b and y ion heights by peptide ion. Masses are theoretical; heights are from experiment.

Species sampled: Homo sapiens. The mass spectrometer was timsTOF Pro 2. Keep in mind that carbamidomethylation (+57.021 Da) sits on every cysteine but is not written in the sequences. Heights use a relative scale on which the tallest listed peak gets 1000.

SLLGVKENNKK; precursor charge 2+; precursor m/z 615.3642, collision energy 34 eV
201.123 / 836 "b(2)+"
275.208 / 537 "y(2)+"
314.207 / 791 "b(3)+"
371.229 / 343 "b(4)+"
389.251 / 1000 "y(3)+"
470.297 / 149 "b(5)+"
503.294 / 299 "y(4)+"
632.336 / 358 "y(5)+"
727.435 / 403 "b(7)+"
760.431 / 328 "y(6)+"
859.500 / 179 "y(7)+"
916.521 / 403 "y(8)+"
1029.605 / 597 "y(9)+"

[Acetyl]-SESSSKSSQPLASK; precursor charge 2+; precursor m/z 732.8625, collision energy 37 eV
234.145 / 483 "y(2)+"
259.092 / 785 "b(2)+"
305.182 / 1000 "y(3)+"
346.124 / 335 "b(3)+"
418.266 / 248 "y(4)+"
433.157 / 517 "b(4)+"
515.319 / 832 "y(5)+"
730.409 / 322 "y(7)+"
735.316 / 523 "b(7)+"
817.441 / 557 "y(8)+"
822.348 / 148 "b(8)+"
945.536 / 450 "y(9)+"
950.406 / 436 "b(9)+"
1032.568 / 497 "y(10)+"
1119.600 / 67 "y(11)+"
1206.632 / 309 "y(12)+"
1231.580 / 148 "b(12)+"

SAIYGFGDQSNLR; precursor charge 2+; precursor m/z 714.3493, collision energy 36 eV
272.160 / 309 "b(3)+"
435.224 / 330 "b(4)+"
489.278 / 234 "y(4)+"
492.245 / 266 "b(5)+"
617.337 / 564 "y(5)+"
732.363 / 489 "y(6)+"
789.385 / 1000 "y(7)+"
936.453 / 479 "y(8)+"
993.475 / 702 "y(9)+"
1140.496 / 553 "b(11)+"
1156.538 / 585 "y(10)+"
1269.622 / 436 "y(11)+"

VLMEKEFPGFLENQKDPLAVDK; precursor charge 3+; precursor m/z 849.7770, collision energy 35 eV
262.140 / 115 "y(2)+"
344.200 / 448 "b(3)+"
361.208 / 323 "y(3)+"
432.245 / 781 "y(4)+"
443.256 / 635 "y(8)++"
473.243 / 260 "b(4)+"
507.285 / 500 "y(9)++"
564.306 / 729 "y(10)++"
589.799 / 771 "b(10)++"
601.338 / 260 "b(5)+"
628.828 / 500 "y(11)++"
642.382 / 656 "y(6)+"
646.341 / 656 "b(11)++"
685.370 / 115 "y(12)++"
730.380 / 594 "b(6)+"
757.409 / 250 "y(7)+"
758.904 / 427 "y(13)++"
787.415 / 510 "y(14)++"
831.913 / 438 "b(14)++"
835.941 / 292 "y(15)++"
877.449 / 104 "b(7)+"
885.504 / 135 "y(8)+"
895.961 / 719 "b(15)++"
909.475 / 1000 "y(16)++"
953.474 / 771 "b(16)++"
973.997 / 344 "y(17)++"
974.502 / 250 "b(8)+"
1002.001 / 115 "b(17)++"
1013.563 / 417 "y(9)+"
1031.523 / 354 "b(9)+"
1038.044 / 135 "y(18)++"
1058.543 / 135 "b(18)++"
1094.061 / 333 "b(19)++"
1102.565 / 802 "y(19)++"
1127.605 / 104 "y(10)+"
1143.596 / 510 "b(20)++"
1168.086 / 438 "y(20)++"
1178.591 / 229 "b(10)+"
1420.718 / 104 "b(12)+"

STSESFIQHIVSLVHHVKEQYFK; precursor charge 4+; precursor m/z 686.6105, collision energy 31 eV
294.181 / 169 "y(2)+"
492.194 / 441 "b(5)+"
539.788 / 1000 "y(8)++"
608.317 / 695 "y(9)++"
807.444 / 1000 "y(13)++"
842.441 / 373 "y(6)+"
863.986 / 780 "y(14)++"
880.405 / 763 "b(8)+"
932.515 / 508 "y(15)++"
941.509 / 169 "y(7)+"
1053.086 / 848 "y(17)++"
1078.568 / 356 "y(8)+"
1514.811 / 390 "y(12)+"

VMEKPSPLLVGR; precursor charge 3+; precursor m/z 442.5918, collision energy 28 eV
327.719 / 479 "y(6)++"
331.209 / 711 "y(3)+"
360.159 / 141 "b(3)+"
371.235 / 282 "y(7)++"
444.293 / 352 "y(4)+"
483.808 / 85 "y(9)++"
557.377 / 542 "y(5)+"
585.307 / 70 "b(5)+"
654.430 / 345 "y(6)+"
672.339 / 345 "b(6)+"
741.462 / 373 "y(7)+"
838.515 / 1000 "y(8)+"
882.475 / 92 "b(8)+"
995.559 / 225 "b(9)+"
1095.652 / 70 "y(10)+"

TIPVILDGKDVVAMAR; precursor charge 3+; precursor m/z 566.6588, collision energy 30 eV
377.197 / 303 "y(3)+"
411.260 / 574 "b(4)+"
448.234 / 1000 "y(4)+"
473.761 / 402 "y(9)++"
531.274 / 484 "y(10)++"
547.302 / 418 "y(5)+"
587.816 / 656 "y(11)++"
644.358 / 426 "y(12)++"
646.370 / 197 "y(6)+"
693.892 / 197 "y(13)++"
742.419 / 484 "y(14)++"
761.397 / 623 "y(7)+"
889.492 / 492 "y(8)+"
946.514 / 517 "y(9)+"
1061.541 / 180 "y(10)+"
1174.625 / 328 "y(11)+"
1386.777 / 90 "y(13)+"